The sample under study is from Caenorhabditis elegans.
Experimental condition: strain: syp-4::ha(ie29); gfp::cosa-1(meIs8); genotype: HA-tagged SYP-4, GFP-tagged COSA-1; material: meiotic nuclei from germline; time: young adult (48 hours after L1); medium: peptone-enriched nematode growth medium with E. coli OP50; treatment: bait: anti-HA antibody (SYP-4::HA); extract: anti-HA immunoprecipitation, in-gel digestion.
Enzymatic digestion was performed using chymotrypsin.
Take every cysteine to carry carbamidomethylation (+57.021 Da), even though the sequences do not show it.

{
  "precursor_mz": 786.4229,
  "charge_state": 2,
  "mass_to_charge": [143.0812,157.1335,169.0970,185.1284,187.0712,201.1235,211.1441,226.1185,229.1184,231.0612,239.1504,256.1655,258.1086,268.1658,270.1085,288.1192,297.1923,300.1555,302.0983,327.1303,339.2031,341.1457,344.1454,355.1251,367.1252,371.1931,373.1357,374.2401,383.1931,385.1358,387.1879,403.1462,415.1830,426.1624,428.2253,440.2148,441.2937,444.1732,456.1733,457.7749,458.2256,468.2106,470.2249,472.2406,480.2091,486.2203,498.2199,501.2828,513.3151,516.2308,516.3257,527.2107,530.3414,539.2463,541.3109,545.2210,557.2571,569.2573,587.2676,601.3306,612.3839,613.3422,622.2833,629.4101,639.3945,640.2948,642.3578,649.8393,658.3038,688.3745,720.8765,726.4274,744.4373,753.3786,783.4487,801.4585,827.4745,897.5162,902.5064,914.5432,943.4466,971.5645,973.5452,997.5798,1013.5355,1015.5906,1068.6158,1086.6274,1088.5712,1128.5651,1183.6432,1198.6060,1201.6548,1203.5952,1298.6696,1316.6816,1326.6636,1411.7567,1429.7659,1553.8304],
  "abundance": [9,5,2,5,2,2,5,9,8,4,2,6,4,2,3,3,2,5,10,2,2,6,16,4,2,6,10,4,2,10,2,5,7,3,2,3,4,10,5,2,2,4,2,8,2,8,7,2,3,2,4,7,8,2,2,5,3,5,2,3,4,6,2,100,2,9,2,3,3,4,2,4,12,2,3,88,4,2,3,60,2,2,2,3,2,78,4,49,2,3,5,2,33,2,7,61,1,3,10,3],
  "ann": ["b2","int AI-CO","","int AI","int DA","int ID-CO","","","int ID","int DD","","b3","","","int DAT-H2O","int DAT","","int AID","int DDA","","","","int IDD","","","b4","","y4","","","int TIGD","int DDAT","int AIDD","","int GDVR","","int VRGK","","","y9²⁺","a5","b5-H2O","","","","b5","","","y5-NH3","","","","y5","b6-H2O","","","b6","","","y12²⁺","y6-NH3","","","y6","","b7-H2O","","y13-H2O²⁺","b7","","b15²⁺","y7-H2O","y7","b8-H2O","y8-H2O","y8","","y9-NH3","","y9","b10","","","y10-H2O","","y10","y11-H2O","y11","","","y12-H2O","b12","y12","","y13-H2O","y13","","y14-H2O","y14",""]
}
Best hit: AAIDDATIGDVRGKGL
How sure: 99%
Other possibilities: nothing close
Mods: none
Molecular formula: C66H114N20O24
Monoisotopic mass: 1570.8315 Da
Mass error: -0.2 ppm
Matched intensity: 80%
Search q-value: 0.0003
Species: Caenorhabditis elegans